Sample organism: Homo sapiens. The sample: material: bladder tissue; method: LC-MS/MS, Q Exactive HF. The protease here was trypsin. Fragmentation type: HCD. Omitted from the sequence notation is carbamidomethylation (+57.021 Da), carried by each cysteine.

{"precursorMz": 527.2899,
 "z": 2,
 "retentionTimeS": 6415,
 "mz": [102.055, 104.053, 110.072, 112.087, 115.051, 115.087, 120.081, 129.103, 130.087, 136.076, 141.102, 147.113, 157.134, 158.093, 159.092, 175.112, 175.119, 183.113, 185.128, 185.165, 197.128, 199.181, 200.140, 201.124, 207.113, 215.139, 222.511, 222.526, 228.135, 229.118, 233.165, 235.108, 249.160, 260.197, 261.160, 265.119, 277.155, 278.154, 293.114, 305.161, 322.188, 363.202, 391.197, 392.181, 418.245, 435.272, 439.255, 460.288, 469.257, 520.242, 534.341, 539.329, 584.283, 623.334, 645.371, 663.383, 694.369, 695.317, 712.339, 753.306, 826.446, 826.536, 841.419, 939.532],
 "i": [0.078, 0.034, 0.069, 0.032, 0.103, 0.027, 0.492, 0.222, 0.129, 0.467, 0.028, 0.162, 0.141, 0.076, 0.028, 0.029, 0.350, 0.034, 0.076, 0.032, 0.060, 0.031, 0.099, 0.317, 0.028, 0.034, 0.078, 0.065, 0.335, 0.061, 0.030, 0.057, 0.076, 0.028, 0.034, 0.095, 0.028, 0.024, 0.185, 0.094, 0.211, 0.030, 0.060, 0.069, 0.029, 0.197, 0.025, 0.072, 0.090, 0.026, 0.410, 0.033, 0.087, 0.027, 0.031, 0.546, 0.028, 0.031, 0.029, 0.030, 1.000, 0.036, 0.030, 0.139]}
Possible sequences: {"(carb)-AIYEVLFR": 0.99}
Elemental formula: C50H76N12O13; Monoisotopic mass: 1052.5655 Da; Precursor mass error: -0.2 ppm; Share of listed intensity explained: 75%; Protein match: Plectin (PLEC, Q15149); Taxon: Homo sapiens
Marked peaks: 102.06 E immonium | 112.09 R-NH3 immonium | 115.05 b1 | 120.08 F immonium | 136.08 Y immonium | 158.09 y1-NH3 | 175.12 y1 | 200.14 a2 | 201.12 EV-CO internal | 228.14 b2 | 229.12 EV internal | 233.17 LF-CO internal | 249.16 IY-CO internal | 261.16 LF internal | 265.12 YE-CO internal | 277.16 IY internal | 293.11 YE internal | 305.16 y2-NH3 | 322.19 y2 | 363.20 a3 | 391.20 b3 | 392.18 YEV internal | 418.25 y3-NH3 | 435.27 y3 | 520.24 b4 | 534.34 y4 | 645.37 y5-H2O | 663.38 y5 | 826.45 y6 | 939.53 y7